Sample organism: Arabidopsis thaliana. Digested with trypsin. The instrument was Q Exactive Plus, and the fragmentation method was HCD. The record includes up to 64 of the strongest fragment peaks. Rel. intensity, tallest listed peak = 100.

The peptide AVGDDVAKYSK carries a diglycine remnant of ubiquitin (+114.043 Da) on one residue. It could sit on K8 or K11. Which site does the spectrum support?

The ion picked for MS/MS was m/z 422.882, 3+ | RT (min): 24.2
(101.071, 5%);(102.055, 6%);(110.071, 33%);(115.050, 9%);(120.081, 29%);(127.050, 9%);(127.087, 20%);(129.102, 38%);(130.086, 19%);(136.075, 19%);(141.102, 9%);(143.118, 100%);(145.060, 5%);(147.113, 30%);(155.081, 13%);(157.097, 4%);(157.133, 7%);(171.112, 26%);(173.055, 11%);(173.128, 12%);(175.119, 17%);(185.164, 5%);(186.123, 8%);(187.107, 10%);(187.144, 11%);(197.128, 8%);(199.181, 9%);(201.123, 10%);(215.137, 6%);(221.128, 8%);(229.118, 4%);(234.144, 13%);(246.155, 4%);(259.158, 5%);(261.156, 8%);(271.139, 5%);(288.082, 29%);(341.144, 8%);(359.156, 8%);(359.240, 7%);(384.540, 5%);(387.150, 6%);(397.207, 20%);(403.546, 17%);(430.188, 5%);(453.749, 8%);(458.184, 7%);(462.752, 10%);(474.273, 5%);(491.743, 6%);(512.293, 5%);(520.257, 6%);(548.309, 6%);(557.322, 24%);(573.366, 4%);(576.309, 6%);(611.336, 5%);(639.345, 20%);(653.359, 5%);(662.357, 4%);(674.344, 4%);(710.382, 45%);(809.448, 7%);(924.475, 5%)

On the basis of y1+ at 147.113, y2+ at 234.144 and y3+ at 397.207, the site that fits is K8, not K11. It sits on K8: AVGDDVAK[GG]YSK.

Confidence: near certain
Annotated peaks:
a2+ 143.118
y5+ 710.382
y1-H2O+ 129.102
y1+ 147.113
internal-GDD 288.082
b2+ 171.112
y3+ 397.207
y4+ 639.345
y1-NH3+ 130.086
imm(Y) 136.075
y2+ 234.144
y6+ 809.448
b5+ 458.184
internal-VAK[GG]Y 576.309
y8++ 520.257
internal-VGDD 387.150
y7+ 924.475